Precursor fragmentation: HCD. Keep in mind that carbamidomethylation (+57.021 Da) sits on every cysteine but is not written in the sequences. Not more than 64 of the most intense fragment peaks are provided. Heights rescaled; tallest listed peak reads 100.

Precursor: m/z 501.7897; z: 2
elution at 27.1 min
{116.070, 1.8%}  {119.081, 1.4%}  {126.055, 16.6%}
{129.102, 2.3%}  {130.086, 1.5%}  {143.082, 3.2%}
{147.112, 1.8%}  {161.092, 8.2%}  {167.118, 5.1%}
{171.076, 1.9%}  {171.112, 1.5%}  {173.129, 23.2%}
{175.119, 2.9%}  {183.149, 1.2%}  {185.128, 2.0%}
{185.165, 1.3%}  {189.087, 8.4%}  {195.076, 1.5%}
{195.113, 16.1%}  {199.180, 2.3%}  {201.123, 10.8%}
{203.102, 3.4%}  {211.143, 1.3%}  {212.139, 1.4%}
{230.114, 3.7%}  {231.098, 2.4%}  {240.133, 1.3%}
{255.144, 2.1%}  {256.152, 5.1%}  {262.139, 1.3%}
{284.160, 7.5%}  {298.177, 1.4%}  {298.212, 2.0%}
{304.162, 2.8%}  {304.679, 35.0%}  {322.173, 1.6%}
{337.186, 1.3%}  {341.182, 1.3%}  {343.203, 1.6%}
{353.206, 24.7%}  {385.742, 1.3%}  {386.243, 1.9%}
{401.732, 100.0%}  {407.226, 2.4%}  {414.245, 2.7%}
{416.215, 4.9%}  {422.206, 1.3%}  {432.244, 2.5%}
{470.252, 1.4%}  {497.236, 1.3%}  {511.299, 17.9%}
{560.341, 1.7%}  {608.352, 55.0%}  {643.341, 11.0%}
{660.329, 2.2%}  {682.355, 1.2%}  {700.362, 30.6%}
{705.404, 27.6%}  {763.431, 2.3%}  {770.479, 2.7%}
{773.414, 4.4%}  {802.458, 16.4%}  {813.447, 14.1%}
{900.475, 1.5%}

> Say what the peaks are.
401.73 [y8++] | 608.35 [y6] | 304.68 [y6++] | 705.40 [y7] | 353.21 [y7++] | 173.13 [a2] | 511.30 [y5] | 802.46 [y8] | 195.11 [internal PP] | 201.12 [b2] | 167.12 [internal PP-CO] | 256.15 [y5++] | 143.08 [internal AA] | 175.12 [y1] | 414.25 [y4] | 255.14 [y2-NH3] | 298.18 [b3] | 240.13 [internal PAA] | 211.14 [internal LP] | 337.19 [internal PPAA] | 183.15 [internal LP-CO]

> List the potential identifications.
SLPPPPAAPR (very strong)

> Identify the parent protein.
Lysosomal alpha-glucosidase (GAA, P10253), residues 785 to 794.

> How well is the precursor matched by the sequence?
The calculated value is m/z 501.7902, and the resulting error is -1.0 ppm.